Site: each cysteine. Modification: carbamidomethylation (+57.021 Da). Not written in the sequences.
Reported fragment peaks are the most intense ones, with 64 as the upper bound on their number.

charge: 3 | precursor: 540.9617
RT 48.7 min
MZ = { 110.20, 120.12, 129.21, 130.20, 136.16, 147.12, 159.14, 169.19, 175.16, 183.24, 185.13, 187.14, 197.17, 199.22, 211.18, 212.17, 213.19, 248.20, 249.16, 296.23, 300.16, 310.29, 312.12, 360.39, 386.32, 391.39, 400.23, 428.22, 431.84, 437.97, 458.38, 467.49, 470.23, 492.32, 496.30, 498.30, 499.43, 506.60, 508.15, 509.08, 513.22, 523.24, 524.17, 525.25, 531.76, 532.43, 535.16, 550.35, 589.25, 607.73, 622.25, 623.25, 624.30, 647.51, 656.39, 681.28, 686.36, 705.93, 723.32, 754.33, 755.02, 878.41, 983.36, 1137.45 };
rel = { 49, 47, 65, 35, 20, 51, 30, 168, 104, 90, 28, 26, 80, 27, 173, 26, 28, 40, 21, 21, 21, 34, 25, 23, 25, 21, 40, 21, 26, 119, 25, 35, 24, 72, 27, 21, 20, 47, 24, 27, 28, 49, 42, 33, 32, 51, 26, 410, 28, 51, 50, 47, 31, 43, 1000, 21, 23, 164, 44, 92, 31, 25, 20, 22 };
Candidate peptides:
#1 LPVPDSPGLRPTTDR (confidence 99%)
Modified residues: none; Monoisotopic mass: 1619.8631 Da; Precursor mass error: +0.1 ppm; Intensity explained: 56%; Backbone bonds with an ion: 9 of 14; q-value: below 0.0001
Peak identities:
y1 175.16
y3 391.39
y4 492.32
y5 589.25
y8++ 458.38
y10++ 550.35
y12++ 656.39
y12+++ 437.97
y13++ 705.93
y14++ 754.33
b2 211.18
b3 310.29
a2 183.24

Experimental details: The sample was prepared from Salmonella phage SPN3US. The sample: material: cells; medium: M9CA medium with glucose. Digest: trypsin. The instrument used was Orbitrap Fusion Lumos. Low-resolution MS/MS; allow 0.5 m/z on fragment masses.